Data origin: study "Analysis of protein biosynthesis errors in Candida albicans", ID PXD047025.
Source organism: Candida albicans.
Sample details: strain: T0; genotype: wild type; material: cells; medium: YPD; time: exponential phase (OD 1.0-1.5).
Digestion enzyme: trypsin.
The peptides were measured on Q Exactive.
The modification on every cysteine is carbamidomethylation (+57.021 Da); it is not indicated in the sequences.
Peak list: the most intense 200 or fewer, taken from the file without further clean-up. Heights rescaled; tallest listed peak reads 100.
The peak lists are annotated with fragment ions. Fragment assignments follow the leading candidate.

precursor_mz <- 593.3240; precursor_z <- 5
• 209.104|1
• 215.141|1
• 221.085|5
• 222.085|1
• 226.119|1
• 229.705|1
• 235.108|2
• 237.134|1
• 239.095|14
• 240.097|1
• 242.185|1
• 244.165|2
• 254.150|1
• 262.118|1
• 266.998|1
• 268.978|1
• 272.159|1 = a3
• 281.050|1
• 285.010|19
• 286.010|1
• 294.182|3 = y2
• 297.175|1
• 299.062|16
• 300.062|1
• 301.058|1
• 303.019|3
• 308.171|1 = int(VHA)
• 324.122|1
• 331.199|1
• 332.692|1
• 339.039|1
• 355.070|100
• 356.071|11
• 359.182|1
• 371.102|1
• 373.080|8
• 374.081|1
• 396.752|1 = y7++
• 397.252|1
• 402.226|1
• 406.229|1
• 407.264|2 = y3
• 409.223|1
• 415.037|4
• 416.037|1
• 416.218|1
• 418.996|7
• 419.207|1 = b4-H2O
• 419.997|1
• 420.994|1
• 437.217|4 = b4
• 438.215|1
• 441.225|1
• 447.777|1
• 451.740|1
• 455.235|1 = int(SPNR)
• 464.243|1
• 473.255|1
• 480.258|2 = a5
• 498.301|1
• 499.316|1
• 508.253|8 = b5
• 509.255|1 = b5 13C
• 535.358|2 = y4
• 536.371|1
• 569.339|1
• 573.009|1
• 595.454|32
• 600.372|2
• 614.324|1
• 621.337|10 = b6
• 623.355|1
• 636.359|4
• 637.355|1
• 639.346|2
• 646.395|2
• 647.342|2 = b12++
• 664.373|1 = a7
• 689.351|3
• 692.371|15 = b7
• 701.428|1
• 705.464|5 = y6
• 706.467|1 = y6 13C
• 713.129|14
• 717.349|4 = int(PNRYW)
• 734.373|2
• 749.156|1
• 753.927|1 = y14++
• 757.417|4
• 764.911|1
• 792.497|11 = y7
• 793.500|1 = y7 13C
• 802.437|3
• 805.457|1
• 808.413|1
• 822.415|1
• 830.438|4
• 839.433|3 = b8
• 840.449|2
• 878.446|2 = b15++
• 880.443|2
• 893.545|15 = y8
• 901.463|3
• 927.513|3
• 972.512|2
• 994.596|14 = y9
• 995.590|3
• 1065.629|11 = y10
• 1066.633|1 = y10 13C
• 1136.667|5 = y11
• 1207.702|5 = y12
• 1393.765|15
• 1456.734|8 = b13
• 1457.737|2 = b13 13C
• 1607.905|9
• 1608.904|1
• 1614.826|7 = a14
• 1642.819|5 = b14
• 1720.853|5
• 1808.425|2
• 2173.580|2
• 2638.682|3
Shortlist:
#1 AEVHALAFSPNRYWLAAATTSGIKIFK | 0.99
Mods: none
Formula: C139H212N36O36
Precursor error: -1.0 ppm
Intensity explained: 30%
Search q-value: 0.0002
From protein: Small ribosomal subunit protein RACK1 (ASC1, P83774)
Position in protein: 235-261
Taxon: Candida albicans
Neutral mass: 2961.584 Da
Order not fixed by the main ion series: A1-H4, S9-R12, G22-I23, F26-K27